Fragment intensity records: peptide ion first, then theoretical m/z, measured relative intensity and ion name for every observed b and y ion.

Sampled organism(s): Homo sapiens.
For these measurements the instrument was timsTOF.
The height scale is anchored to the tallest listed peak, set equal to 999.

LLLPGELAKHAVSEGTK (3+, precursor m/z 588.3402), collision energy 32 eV
BEGIN PEAKS
[227.175, 142] b2
[248.160, 38] y2
[305.182, 90] y3
[340.259, 59] b3
[414.714, 70] y8 2+
[434.225, 31] y4
[437.312, 42] b4
[478.762, 69] y9 2+
[514.280, 92] y10 2+
[521.257, 83] y5
[570.822, 48] y11 2+
[620.325, 32] y6
[623.376, 35] b6
[635.344, 80] y12 2+
[663.854, 157] y13 2+
[691.362, 81] y7
[712.381, 999] y14 2+
[768.923, 458] y15 2+
[825.465, 49] y16 2+
[828.421, 71] y8
[956.516, 32] y9
[1027.553, 29] y10
[1140.637, 31] y11
[1326.701, 54] y13
END PEAKS

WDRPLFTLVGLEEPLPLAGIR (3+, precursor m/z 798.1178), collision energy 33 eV
BEGIN PEAKS
[288.203, 428] y2
[345.224, 332] y3
[370.245, 168] y7 2+
[416.262, 248] y4
[418.771, 754] y8 2+
[458.215, 431] b3
[458.737, 380] b7 2+
[483.293, 401] y9 2+
[515.279, 401] b8 2+
[529.346, 117] y5
[547.814, 377] y10 2+
[564.814, 257] b9 2+
[593.324, 488] b10 2+
[604.356, 176] y11 2+
[626.398, 748] y6
[632.867, 452] y12 2+
[649.866, 425] b11 2+
[668.352, 126] b5
[682.401, 293] y13 2+
[714.388, 999] b12 2+
[739.482, 254] y7
[778.909, 359] b13 2+
[815.420, 117] b6
[827.435, 440] b14 2+
[836.535, 550] y8
[883.977, 242] b15 2+
[916.468, 138] b7
[965.578, 613] y9
[968.069, 293] y18 2+
[1029.552, 278] b8
[1094.620, 168] y10
[1128.620, 218] b9
[1185.641, 185] b10
[1207.704, 117] y11
[1264.726, 230] y12
[1298.726, 117] b11
[1427.768, 206] b12
[1556.811, 87] b13
END PEAKS

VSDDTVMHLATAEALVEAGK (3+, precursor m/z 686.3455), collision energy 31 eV
BEGIN PEAKS
[204.134, 194] y2
[275.171, 463] y3
[404.214, 493] y4
[417.162, 240] b4
[444.245, 296] y9 2+
[494.769, 339] y10 2+
[499.734, 483] b9 2+
[503.282, 131] y5
[518.209, 214] b5
[530.288, 171] y11 2+
[535.253, 391] b10 2+
[585.777, 483] b11 2+
[616.366, 145] y6
[617.278, 161] b6
[655.359, 102] y13 2+
[685.816, 585] b13 2+
[687.404, 605] y7
[720.879, 164] y14 2+
[721.335, 243] b14 2+
[748.318, 375] b7
[770.414, 273] y15 2+
[777.877, 214] b15 2+
[816.446, 296] y8
[820.937, 276] y16 2+
[878.451, 460] y17 2+
[885.377, 184] b8
[887.483, 210] y9
[935.964, 999] y18 2+
[979.480, 447] y19 2+
[988.531, 155] y10
[998.461, 240] b9
[1059.568, 161] y11
[1069.498, 375] b10
[1170.546, 138] b11
[1172.652, 164] y12
[1440.752, 302] y14
[1554.747, 171] b15
END PEAKS

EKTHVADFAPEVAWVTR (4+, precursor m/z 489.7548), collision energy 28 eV
BEGIN PEAKS
[276.167, 472] y2
[316.679, 559] y5 2+
[359.193, 717] b3
[375.235, 749] y3
[391.196, 576] b7 2+
[496.251, 271] b4
[500.248, 722] b9 2+
[548.775, 852] b10 2+
[561.314, 771] y4
[595.320, 342] b5
[613.296, 228] b11 2+
[632.352, 999] y5
[666.357, 195] b6
[731.420, 543] y6
[781.384, 505] b7
[791.388, 250] b14 2+
[799.410, 261] y14 2+
[860.462, 358] y7
[928.452, 434] b8
[957.515, 337] y8
[999.489, 467] b9
[1225.585, 201] b11
[1395.690, 331] b13
END PEAKS

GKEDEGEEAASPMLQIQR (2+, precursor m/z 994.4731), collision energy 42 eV
BEGIN PEAKS
[544.320, 673] y4
[559.236, 532] b5
[657.404, 836] y5
[885.497, 782] y7
[972.530, 999] y8
[1016.417, 652] b10
[1043.567, 945] y9
[1103.449, 250] b11
[1114.604, 358] y10
END PEAKS

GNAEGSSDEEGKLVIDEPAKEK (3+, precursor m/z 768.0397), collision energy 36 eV
BEGIN PEAKS
[243.109, 757] b3
[372.151, 609] b4
[465.251, 366] y8 2+
[514.785, 557] y9 2+
[516.205, 457] b6
[571.327, 856] y10 2+
[572.340, 738] y5
[603.237, 243] b7
[663.885, 414] y12 2+
[687.313, 404] b14 2+
[701.383, 224] y6
[728.406, 347] y13 2+
[743.855, 547] b15 2+
[816.410, 476] y7
[850.441, 552] y15 2+
[893.957, 200] y16 2+
[929.494, 619] y8
[937.473, 999] y17 2+
[965.984, 290] y18 2+
[1028.562, 647] y9
[1030.505, 419] y19 2+
[1066.024, 266] y20 2+
[1141.646, 209] y10
[1274.550, 238] b13
[1373.618, 314] b14
END PEAKS

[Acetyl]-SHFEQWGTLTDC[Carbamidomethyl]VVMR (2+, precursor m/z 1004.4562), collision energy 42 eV
BEGIN PEAKS
[405.228, 999] y3
[414.177, 338] b3
[543.220, 349] b4
[664.327, 692] y5
[671.278, 323] b5
[779.354, 421] y6
[857.358, 562] b6
[880.402, 406] y7
[914.379, 307] b7
[993.486, 276] y8
[1015.427, 437] b8
[1094.533, 416] y9
[1128.511, 255] b9
[1151.555, 458] y10
[1337.634, 312] y11
[1344.585, 234] b11
END PEAKS

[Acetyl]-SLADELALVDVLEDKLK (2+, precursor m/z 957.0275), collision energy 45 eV
BEGIN PEAKS
[429.198, 829] b4
[558.241, 999] b5
[632.361, 420] y5
[671.325, 500] b6
[742.362, 806] b7
[745.445, 352] y6
[844.514, 806] y7
[855.446, 363] b8
[959.541, 545] y8
[1058.609, 681] y9
[1171.693, 999] y10
[1242.730, 919] y11
[1355.814, 783] y12
END PEAKS

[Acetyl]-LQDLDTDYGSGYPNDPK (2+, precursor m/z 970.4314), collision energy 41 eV
BEGIN PEAKS
[284.160, 898] b2
[359.193, 771] y3
[399.187, 443] b3
[473.235, 531] y4
[512.271, 784] b4
[570.288, 898] y5
[627.298, 885] b5
[728.346, 417] b6
[733.352, 898] y6
[790.373, 341] y7
[843.373, 506] b7
[877.405, 557] y8
[934.427, 873] y9
[1006.436, 468] b8
[1097.490, 632] y10
[1150.490, 658] b10
[1207.511, 759] b11
[1212.517, 999] y11
[1313.564, 455] y12
[1370.575, 696] b12
[1428.591, 594] y13
END PEAKS

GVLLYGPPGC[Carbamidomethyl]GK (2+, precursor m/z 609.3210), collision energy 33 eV
BEGIN PEAKS
[270.181, 231] b3
[364.165, 141] y3
[383.265, 146] b4
[421.186, 75] y4
[518.239, 500] y5
[546.329, 82] b5
[603.350, 110] b6
[615.292, 557] y6
[672.313, 999] y7
[835.377, 374] y8
[948.461, 229] y9
[1061.545, 99] y10
END PEAKS

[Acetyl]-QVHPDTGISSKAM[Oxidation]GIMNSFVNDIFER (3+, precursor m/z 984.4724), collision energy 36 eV
BEGIN PEAKS
[451.230, 519] y3
[564.314, 459] y4
[632.320, 153] b12 2+
[679.341, 328] y5
[705.838, 579] b13 2+
[734.348, 950] b14 2+
[742.864, 491] y12 2+
[790.891, 410] b15 2+
[793.384, 502] y6
[856.411, 999] b16 2+
[890.437, 420] b8
[892.452, 169] y7
[987.974, 306] y17 2+
[1030.482, 317] b19 2+
[1031.490, 268] y18 2+
[1039.521, 437] y8
[1080.017, 404] b20 2+
[1126.553, 546] y9
[1194.552, 393] b22 2+
[1240.596, 371] y10
[1324.628, 393] b24 2+
[1371.636, 448] y11
[1389.149, 251] b25 2+
[1484.720, 273] y12
[1541.742, 311] y13
END PEAKS

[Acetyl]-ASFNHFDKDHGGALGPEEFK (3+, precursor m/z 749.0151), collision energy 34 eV
BEGIN PEAKS
[294.181, 939] y2
[462.198, 922] b4
[552.266, 640] y4
[571.285, 914] y11 2+
[599.257, 521] b5
[621.270, 914] b10 2+
[628.799, 768] y12 2+
[649.319, 802] y5
[706.341, 794] y6
[713.810, 512] b13 2+
[750.360, 922] y14 2+
[798.863, 871] b15 2+
[819.425, 555] y7
[823.894, 897] y15 2+
[861.353, 393] b7
[890.462, 914] y8
[911.911, 529] b17 2+
[947.483, 538] y9
[949.445, 683] y17 2+
[976.432, 879] b18 2+
[989.448, 265] b8
[1004.505, 273] y10
[1022.979, 785] y18 2+
[1049.966, 504] b19 2+
[1066.495, 999] y19 2+
END PEAKS

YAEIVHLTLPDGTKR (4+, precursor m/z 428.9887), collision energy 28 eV
BEGIN PEAKS
[337.185, 999] y6 2+
[357.184, 264] b6 2+
[364.150, 986] b3
[413.727, 647] b7 2+
[461.283, 540] y4
[576.303, 622] b5
[576.310, 685] y5
[655.343, 207] b12 2+
[673.363, 760] y6
[675.399, 352] y12 2+
[786.447, 729] y7
[887.495, 591] y8
[1000.579, 471] y9
END PEAKS

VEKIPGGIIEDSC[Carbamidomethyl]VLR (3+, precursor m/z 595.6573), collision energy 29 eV
BEGIN PEAKS
[288.203, 945] y2
[387.271, 638] y3
[397.742, 415] b8 2+
[439.705, 999] y7 2+
[470.297, 199] b4
[496.247, 608] y8 2+
[547.302, 421] y4
[634.334, 602] y5
[658.337, 824] y12 2+
[681.393, 686] b7
[749.361, 403] y6
[749.385, 668] b14 2+
[778.927, 584] y14 2+
[794.477, 752] b8
[843.448, 488] y15 2+
[878.404, 385] y7
[907.561, 361] b9
[991.488, 241] y8
[1151.631, 451] b11
[1161.593, 223] y10
[1315.667, 259] y12
END PEAKS